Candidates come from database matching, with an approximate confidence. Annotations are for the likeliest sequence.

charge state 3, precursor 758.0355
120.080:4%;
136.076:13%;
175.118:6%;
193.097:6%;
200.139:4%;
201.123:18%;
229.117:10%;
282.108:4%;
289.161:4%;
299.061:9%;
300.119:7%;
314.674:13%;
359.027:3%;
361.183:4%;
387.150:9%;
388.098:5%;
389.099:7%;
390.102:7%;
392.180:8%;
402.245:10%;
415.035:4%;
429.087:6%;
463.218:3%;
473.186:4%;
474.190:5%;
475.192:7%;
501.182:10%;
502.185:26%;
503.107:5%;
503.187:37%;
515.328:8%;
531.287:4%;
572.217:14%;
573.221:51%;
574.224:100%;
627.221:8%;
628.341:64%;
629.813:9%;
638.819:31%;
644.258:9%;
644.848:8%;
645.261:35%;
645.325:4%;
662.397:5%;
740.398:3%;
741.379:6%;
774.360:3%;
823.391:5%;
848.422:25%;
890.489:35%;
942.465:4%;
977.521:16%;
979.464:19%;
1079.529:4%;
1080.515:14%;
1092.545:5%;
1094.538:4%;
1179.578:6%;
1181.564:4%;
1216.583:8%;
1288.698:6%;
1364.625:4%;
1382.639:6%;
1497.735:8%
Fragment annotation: imm Y at 136.076; y1 at 175.118; a2 at 201.123; b2 at 229.117; y6^2 at 314.674; y3 at 361.183; b3 at 392.180; b4 at 463.218; y5 at 531.287; y6 at 628.341; y16^2 at 848.422; y8 at 979.464; y9 at 1080.515; y10 at 1181.564; y13-H2O at 1364.625; y13 at 1382.639
Likeliest peptide: DLYANTVLSGGTTM(+57.02)YPGIADR
Probability: 0.25
Other possibilities: DLYANTVLSGGTTM(+57.02)YPGLADR 0.25
Measured neutral mass: 2271.085 Da

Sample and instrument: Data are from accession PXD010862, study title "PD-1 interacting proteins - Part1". Sample source (organism): Mus musculus. Experimental condition: material: CD4+ effector T cells; extract: Strep-Tactin affinity purification of PD-1 complexes. The proteins were cleaved with trypsin. Measured on Orbitrap Fusion Lumos. Fragments with a clear isotope pattern were recalculated as singly charged ions.